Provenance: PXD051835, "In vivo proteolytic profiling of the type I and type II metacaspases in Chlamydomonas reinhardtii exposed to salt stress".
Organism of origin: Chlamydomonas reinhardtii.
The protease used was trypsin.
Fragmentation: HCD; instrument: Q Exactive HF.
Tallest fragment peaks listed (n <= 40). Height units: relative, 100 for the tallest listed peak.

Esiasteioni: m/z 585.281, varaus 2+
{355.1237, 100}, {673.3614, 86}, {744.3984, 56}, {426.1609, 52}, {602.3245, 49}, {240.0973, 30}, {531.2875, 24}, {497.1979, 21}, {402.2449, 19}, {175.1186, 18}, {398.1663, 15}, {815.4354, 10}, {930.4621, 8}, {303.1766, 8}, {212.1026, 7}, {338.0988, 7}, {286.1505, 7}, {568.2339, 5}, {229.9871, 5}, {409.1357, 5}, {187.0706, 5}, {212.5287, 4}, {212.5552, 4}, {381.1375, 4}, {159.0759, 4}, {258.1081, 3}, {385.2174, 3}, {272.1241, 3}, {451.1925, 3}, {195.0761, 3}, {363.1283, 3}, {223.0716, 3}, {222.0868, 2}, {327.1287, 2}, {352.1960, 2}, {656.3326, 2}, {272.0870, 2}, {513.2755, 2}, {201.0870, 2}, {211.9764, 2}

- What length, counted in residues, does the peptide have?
  It contains 11 residues.

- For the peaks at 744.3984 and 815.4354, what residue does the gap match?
  The residue mass of alanine (A) is 71.0371, which matches the gap of 71.0370.

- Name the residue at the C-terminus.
  R = arginine.

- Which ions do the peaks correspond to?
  {"y1": 175.1186, "y2": 303.1766, "y3": 402.2449, "y4": 531.2875, "y5": 602.3245, "y6": 673.3614, "y7": 744.3984, "y8": 815.4354, "y9": 930.4621, "b2": 240.0973, "b3": 355.1237, "b4": 426.1609, "b5": 497.1979, "b6": 568.2339, "y2-NH3": 286.1505, "y3-NH3": 385.2174, "y4-H2O": 513.2755, "y6-NH3": 656.3326, "b2-H2O": 222.0868, "b2-NH3": 223.0716, "b3-NH3": 338.0988, "b4-NH3": 409.1357, "a2": 212.1026, "a3": 327.1287, "a4": 398.1663, "internal DA-CO": 159.0759, "internal DA": 187.0706, "internal AE": 201.0870, "internal DAA": 258.1081, "internal AAE": 272.1241}

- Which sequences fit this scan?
  #1 [Gln->pyro-Glu]-QQDAAAAEVQR	99%

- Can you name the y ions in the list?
  y1, y2, y3, y4, y5, y6, y7, y8 and y9.

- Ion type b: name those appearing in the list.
  b2, b3, b4, b5 and b6.

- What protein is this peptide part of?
  Enoyl reductase (ER) domain-containing protein (CHLRE_16g677950v5, A0A2K3CV96), residues 297 to 307.